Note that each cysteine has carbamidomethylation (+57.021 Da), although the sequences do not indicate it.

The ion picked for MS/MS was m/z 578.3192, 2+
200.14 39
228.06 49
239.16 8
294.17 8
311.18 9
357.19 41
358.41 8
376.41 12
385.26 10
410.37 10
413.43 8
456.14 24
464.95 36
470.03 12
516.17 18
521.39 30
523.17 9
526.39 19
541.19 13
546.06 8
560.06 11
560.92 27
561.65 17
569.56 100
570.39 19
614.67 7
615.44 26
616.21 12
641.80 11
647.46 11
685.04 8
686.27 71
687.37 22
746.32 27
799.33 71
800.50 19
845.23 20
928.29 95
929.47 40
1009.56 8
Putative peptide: NIEIAVMTHK (prob. 99%)
Modifications: none
Monoisotopic mass: 1154.6118 Da
Matched intensity: 69%
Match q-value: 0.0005
Source protein: Proteasome subunit alpha type-7-A (Os08g0548900, Q6YT00)
Residues: 204-213
Order taken from the database: T8-H9
Assigned peaks:
- y3, 385.26
- y4, 516.17
- y6, 686.27
- y7, 799.33
- y8, 928.29
- y8^2, 464.95
- y9^2, 521.39
- b2, 228.06
- b3, 357.19
- b4, 470.03
- b5, 541.19
- b9, 1009.56
- b5-H2O, 523.17
- a2, 200.14
- precursor-H2O^2, 569.56
- y6 isotope, 687.37
- y7 isotope, 800.50
- y8 isotope, 929.47

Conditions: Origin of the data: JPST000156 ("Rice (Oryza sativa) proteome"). The sample derives from Oryza sativa. Sample conditions: material: undifferentiated cultured cells; extract: tryptic digest; fraction: IEF fraction 5. Digestion protease: trypsin. The mass spectrometer used for acquisition was LTQ Orbitrap. Fragments were measured at unit resolution, so match them within 0.5 m/z.